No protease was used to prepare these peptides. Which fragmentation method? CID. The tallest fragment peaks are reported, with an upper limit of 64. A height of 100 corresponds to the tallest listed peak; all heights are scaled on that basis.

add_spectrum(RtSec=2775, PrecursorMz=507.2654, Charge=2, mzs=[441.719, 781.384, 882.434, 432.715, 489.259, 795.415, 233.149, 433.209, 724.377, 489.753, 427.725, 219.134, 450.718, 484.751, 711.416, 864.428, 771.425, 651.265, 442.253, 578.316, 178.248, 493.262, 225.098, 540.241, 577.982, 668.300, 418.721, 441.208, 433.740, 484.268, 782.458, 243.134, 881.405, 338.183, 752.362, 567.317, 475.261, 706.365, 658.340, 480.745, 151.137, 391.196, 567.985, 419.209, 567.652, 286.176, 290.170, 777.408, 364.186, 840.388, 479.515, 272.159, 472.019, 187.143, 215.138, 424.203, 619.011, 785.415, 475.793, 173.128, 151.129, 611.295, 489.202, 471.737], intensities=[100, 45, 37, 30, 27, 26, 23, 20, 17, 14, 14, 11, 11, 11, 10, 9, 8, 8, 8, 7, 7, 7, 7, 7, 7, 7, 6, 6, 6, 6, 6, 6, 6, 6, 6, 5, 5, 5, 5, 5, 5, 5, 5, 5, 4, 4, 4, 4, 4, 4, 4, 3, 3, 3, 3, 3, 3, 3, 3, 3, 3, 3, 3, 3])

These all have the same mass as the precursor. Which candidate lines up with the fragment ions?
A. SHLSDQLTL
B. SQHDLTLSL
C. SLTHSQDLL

Candidate A.

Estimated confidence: 99%
Peak identities: 215.138 is y(2)-H2O; 225.098 is b(2); 233.149 is y(2); 338.183 is b(3); 391.196 is b(7)++; 432.715 is b(8)-H2O++; 433.209 is b(8)-NH3++; 441.719 is b(8)++; 540.241 is b(5); 658.340 is y(6)-H2O; 668.300 is b(6); 771.425 is y(7)-H2O; 781.384 is b(7); 864.428 is b(8)-H2O; 882.434 is b(8)